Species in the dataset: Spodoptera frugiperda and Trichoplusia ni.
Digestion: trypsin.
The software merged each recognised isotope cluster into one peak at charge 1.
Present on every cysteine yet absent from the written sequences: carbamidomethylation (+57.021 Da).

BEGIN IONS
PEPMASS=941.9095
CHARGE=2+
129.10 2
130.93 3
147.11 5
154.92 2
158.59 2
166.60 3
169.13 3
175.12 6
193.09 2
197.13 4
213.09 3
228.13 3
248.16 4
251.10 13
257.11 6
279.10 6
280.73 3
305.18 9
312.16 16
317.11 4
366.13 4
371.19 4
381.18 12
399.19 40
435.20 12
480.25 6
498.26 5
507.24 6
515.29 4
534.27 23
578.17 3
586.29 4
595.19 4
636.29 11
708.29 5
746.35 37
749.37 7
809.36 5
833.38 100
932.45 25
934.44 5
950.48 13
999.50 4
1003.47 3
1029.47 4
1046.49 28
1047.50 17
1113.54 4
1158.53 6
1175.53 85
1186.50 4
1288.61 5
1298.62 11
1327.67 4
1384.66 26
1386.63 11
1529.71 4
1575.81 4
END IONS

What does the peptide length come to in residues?
Peptide length = 16 residues.

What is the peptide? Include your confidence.
DYSDNIENVSPDVMER (0.99)

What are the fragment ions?
175.12 y1, 435.20 y3, 534.27 y4, 746.35 y6, 833.38 y7, 932.45 y8, 1046.49 y9, 1175.53 y10, 1288.61 y11, 279.10 b2, 366.13 b3, 595.19 b5, 708.29 b6, 1029.47 y9-NH3, 1158.53 y10-NH3, 1384.66 y12-H2O, 578.17 b5-NH3, 251.10 a2, 213.09 int. PD, 228.13 int. NI, 312.16 int. PDV, 317.11 int. SDN, 399.19 int. VSPD